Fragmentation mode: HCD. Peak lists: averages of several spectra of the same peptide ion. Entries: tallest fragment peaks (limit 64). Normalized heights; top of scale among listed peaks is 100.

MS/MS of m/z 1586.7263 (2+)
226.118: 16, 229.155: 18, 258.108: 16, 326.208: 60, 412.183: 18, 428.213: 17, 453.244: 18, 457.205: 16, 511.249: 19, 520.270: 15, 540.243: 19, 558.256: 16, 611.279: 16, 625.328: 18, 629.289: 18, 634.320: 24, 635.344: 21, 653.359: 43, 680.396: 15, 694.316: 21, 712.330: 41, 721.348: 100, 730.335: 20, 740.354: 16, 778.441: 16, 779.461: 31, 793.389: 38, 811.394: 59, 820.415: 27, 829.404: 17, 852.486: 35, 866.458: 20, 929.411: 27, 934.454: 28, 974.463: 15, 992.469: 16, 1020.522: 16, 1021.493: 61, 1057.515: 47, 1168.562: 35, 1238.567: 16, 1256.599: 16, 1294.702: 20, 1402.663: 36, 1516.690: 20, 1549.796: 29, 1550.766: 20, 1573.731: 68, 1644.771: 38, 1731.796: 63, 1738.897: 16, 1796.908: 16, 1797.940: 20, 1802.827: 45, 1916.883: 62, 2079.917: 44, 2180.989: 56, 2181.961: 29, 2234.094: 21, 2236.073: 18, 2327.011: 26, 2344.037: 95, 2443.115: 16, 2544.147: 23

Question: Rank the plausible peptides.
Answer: [+71.0371]-DAAQTATVYTYNASAGNFSFSNVSNNTSAK
Conf.: 0.99

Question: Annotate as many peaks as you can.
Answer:
y7 721.348
y22 2344.037
y15 1573.731
y17 1731.796
y19 1916.883
y10 1021.493
b8-H2O 811.394
y21 2180.989
y18 1802.827
y20 2079.917
b7-H2O 712.330
y16 1644.771
y13 1402.663
y11 1168.562
y21 isotope 2181.961
y9 934.454
y8 820.415
y22-NH3 2327.011
y6 634.320
y24 2544.147
y14 1516.690
b7 730.335
b5-H2O 540.243
b6 629.289
b8 829.404
b11 1256.599
b11-H2O 1238.567
b9 992.469
b4 457.205
y23 2443.115
b2 258.108
b5 558.256
b6-H2O 611.279
y5 520.270
b9-H2O 974.463

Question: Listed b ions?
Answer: b2, b4, b5, b6, b7, b8, b9 and b11.